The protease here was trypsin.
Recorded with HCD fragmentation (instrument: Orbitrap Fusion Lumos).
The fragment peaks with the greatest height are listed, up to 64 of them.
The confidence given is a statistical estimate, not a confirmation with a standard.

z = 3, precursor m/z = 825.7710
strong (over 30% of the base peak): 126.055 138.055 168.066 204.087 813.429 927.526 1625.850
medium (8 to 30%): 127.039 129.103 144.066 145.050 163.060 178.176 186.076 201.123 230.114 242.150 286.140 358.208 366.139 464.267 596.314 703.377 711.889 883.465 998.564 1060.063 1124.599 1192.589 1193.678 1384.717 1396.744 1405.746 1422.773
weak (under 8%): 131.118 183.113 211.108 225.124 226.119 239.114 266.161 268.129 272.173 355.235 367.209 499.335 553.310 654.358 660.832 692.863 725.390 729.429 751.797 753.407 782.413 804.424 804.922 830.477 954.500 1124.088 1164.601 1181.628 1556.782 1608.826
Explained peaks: 272.173 y_2, 499.335 y_4, 729.429 y_6, 830.477 y_7, 927.526 y_8, 464.267 y_8++, 998.564 y_9, 1556.782 y_15, 1060.063 y_20++, 1124.088 y_22++, 286.140 b_3, 1164.601 y_23-H2O++, 211.108 b_2-H2O, 268.129 b_3-H2O, 201.123 a_2, 1124.599 y_22++ iso1
Candidates:
#1 EVGAPVTHKGDESGLAPTTEVKPR | 99%
PTMs: none
Formula: C106H175N31O37
Mass error: +5.9 ppm
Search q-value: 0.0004
Neutral mass: 2474.291 Da